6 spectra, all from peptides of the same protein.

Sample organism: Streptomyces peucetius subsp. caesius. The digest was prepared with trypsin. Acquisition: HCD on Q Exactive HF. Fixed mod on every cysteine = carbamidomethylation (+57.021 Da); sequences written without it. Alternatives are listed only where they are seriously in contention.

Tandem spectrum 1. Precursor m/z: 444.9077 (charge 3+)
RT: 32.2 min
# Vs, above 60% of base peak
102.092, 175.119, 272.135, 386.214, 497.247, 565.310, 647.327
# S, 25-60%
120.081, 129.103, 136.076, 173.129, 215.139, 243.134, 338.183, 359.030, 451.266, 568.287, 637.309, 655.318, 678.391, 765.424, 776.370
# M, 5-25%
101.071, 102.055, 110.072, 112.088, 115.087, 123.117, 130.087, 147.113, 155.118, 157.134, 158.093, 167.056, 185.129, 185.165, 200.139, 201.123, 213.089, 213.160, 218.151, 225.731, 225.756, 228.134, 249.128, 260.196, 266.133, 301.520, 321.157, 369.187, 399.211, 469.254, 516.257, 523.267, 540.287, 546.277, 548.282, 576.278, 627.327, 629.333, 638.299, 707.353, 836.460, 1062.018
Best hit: RDPQASLNLYR, probability 0.99
Peak labels: y1 (175.119), y2 (338.183), y3 (451.266), y4 (565.310), y5 (678.391), y6 (765.424), y7 (836.460), b2 (272.135), b3 (369.187), b4 (497.247), b4²⁺ (249.128), b5 (568.287), b6 (655.318), y1-NH3 (158.093), y2-NH3 (321.157), y4-NH3 (548.282), b6-H2O (637.309), b6-NH3 (638.299), a4 (469.254), a5 (540.287), int. SL-CO (173.129), int. LN-CO (200.139), int. SL (201.123), int. DP (213.089), int. LN (228.134), immonium Q (101.071), immonium R-NH3 (112.088), immonium Y (136.076)

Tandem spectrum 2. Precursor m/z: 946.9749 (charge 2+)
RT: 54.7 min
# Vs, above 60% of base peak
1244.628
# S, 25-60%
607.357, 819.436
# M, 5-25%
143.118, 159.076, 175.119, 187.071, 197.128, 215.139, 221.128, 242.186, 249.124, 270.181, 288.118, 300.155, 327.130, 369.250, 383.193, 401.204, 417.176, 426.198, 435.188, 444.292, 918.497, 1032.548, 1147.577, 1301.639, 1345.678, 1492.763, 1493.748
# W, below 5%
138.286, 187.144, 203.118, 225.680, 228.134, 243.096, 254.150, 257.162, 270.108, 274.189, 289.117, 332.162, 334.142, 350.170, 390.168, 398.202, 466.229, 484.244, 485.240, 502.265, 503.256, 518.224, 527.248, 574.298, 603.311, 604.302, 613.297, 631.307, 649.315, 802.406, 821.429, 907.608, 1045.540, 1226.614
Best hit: GELTFTPDNVPDYGIVR, probability 0.99
Peak labels: y1 (175.119), y2 (274.189), y4 (444.292), y5 (607.357), y7 (819.436), y8 (918.497), y9 (1032.548), y10 (1147.577), y10²⁺ (574.298), y11 (1244.628), y12 (1345.678), y13 (1492.763), b2 (187.071), b3 (300.155), b4 (401.204), b6 (649.315), y2-NH3 (257.162), y7-NH3 (802.406), y11-H2O (1226.614), b4-H2O (383.193), b6-H2O (631.307), a2 (159.076), int. LT-CO (187.144), int. VP (197.128), int. LT (215.139), int. TF-CO (221.128), int. TF (249.124), int. GIV (270.181), int. PDN (327.130), int. TFT-H2O (332.162), int. TFT (350.170), int. PDNV (426.198)

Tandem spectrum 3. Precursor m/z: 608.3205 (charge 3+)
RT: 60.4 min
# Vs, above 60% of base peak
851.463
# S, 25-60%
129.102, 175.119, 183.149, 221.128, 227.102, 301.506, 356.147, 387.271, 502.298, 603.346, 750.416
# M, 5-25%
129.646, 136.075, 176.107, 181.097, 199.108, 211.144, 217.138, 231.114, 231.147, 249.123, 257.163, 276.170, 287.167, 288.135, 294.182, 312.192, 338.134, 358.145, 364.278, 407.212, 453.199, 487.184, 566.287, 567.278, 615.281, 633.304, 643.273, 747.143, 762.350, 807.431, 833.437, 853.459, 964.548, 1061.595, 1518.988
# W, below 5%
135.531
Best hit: FKMPEEPITFTDLVR, probability 0.99
Peak labels: y1 (175.119), y3 (387.271), y4 (502.298), y5 (603.346), y6 (750.416), y7 (851.463), y8 (964.548), y9 (1061.595), b2 (276.170), b3 (407.212), b5 (633.304), b6 (762.350), y2-NH3 (257.163), int. PI-CO (183.149), int. PE-CO (199.108), int. PI (211.144), int. TF-CO (221.128), int. PE (227.102), int. TF-H2O (231.114), int. TF (249.123), int. PIT-H2O (294.182), int. PIT (312.192), int. PEE-H2O (338.134), int. PEE (356.147), int. MPE (358.145), int. PEEP (453.199), int. MPEE (487.184), int. PEEPI (566.287)

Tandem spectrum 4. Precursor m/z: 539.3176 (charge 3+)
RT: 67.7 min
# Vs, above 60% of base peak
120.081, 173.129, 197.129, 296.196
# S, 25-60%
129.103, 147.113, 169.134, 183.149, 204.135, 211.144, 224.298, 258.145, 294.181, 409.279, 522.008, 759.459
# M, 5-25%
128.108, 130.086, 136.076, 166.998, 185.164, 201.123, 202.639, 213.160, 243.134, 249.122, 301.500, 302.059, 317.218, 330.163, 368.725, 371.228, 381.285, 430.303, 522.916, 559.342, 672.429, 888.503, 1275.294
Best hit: TVGLPLFESLEILGK, probability 0.99
Peak labels: y1 (147.113), y2 (204.135), y3 (317.218), y4 (430.303), y5 (559.342), y6 (672.429), y7 (759.459), y8 (888.503), b2 (201.123), b3 (258.145), b4 (371.228), y1-H2O (129.103), y1-NH3 (130.086), a2 (173.129), int. LP-CO (183.149), int. LP (211.144), int. LE (243.134), int. ESL (330.163), immonium F (120.081)

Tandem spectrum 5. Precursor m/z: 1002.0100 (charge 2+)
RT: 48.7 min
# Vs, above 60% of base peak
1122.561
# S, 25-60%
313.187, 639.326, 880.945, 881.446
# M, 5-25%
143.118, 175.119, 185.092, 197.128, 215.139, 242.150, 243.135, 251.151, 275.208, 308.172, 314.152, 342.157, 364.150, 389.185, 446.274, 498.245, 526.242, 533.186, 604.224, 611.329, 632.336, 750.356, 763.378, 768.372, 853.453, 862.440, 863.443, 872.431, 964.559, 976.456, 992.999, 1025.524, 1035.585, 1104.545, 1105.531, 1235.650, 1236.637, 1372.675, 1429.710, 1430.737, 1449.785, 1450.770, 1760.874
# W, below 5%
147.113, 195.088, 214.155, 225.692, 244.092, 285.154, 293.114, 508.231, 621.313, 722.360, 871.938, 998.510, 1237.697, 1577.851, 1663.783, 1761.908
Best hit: EIPSFGHLPYVMGEGNKK, probability 0.99
Peak labels: y1 (147.113), y2 (275.208), y4 (446.274), y6 (632.336), y7 (763.378), y8 (862.440), y9 (1025.524), y10 (1122.561), y11 (1235.650), y13 (1429.710), y16 (1760.874), y16²⁺ (880.945), b2 (243.135), b7 (768.372), b8 (881.446), y10-H2O (1104.545), y10-NH3 (1105.531), y16-H2O²⁺ (871.938), y16-NH3²⁺ (872.431), b7-H2O (750.356), b8-H2O (863.443), a2 (215.139), a8 (853.453), p-H2O²⁺ (992.999), int. PS (185.092), int. GH (195.088), int. GEG (244.092), int. HL (251.151), int. GHL (308.172), int. FGH (342.157), int. PSFG (389.185), int. PSFGH (526.242), int. PSFGHL (639.326)

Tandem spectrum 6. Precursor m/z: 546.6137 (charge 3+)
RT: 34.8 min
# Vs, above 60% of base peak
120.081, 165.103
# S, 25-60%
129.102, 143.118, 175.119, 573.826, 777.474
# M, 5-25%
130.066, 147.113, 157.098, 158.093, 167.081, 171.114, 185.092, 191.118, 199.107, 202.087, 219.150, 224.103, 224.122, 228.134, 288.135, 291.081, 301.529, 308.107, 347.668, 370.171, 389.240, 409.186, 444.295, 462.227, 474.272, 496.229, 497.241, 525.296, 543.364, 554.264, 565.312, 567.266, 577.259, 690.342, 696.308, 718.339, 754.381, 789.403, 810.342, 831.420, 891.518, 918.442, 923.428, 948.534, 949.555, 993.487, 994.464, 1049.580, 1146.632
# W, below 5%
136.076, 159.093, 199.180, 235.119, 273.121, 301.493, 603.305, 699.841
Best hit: FCPSPTGNPHVGLVR, probability 0.99
Peak labels: y1 (175.119), y4 (444.295), y5 (543.364), y7 (777.474), y7²⁺ (389.240), y8 (891.518), y9 (948.534), y10 (1049.580), y10²⁺ (525.296), y11 (1146.632), y11²⁺ (573.826), b2 (308.107), y1-NH3 (158.093), y11-NH3²⁺ (565.312), int. TGN (273.121), int. PTGN (370.171), immonium F (120.081)

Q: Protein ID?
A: Glutamate--tRNA ligase (gltX, A0ABY6IC94).

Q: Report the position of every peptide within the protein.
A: FCPSPTGNPHVGLVR (11-25), FKMPEEPITFTDLVR (159-173), GELTFTPDNVPDYGIVR (174-190), EIPSFGHLPYVMGEGNKK (241-258), RDPQASLNLYR (262-272), TVGLPLFESLEILGK (462-476).

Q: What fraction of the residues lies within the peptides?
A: The protein has 492 residues and they cover 91 of them (18%).